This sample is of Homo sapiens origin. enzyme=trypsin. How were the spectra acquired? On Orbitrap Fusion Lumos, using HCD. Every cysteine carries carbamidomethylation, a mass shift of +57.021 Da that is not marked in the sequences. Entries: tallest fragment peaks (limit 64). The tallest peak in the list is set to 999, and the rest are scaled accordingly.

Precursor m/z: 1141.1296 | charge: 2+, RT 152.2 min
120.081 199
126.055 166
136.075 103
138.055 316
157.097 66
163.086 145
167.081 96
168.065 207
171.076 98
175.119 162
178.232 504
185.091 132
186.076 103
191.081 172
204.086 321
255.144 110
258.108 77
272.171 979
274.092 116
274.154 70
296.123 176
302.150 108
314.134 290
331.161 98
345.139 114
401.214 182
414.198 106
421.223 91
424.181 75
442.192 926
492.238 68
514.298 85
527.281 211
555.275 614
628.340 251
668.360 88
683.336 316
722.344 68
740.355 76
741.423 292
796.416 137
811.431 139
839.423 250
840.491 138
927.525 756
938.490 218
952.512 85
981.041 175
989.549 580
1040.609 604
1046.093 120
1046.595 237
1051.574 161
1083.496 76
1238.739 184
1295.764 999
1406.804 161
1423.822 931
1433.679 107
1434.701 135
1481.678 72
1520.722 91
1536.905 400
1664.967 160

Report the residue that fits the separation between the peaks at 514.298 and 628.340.
The gap amounts to 114.042; the matching residue is asparagine (N) at residue mass 114.043.

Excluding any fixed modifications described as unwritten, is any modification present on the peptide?
Affirmative: carbamylation on the N-terminus.

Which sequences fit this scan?
[Carbamyl]-FLPSEQIQGVVISVINLEPR
Probability: 0.85

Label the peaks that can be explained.
120.081,imm(F)
157.097,GV internal
163.086,a1
167.081,PS-H2O internal
175.119,y1
185.091,PS internal
191.081,b1
255.144,y2-NH3
258.108,EQ internal
272.171,y2
296.123,PSE-H2O internal
314.134,PSE internal
345.139,SEQ internal
401.214,b3
442.192,PSEQ internal
514.298,y4
555.275,PSEQI internal
628.340,y5
683.336,PSEQIQ internal
741.423,y6
840.491,y7
927.525,y8
981.041,y18-NH3^2
989.549,y18^2
1040.609,y9
1046.093,y19^2
1046.595,y19^2 iso1
1238.739,y11
1295.764,y12
1406.804,y13-NH3
1423.822,y13
1536.905,y14
1664.967,y15

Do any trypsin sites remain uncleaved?
No.

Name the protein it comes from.
Cartilage intermediate layer protein 1 (CILP, O75339), residues 764 to 783.

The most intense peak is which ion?
The signal at m/z 1295.764 corresponds to y12, namely the last 12 residues (GVVISVINLEPR), charge 1+.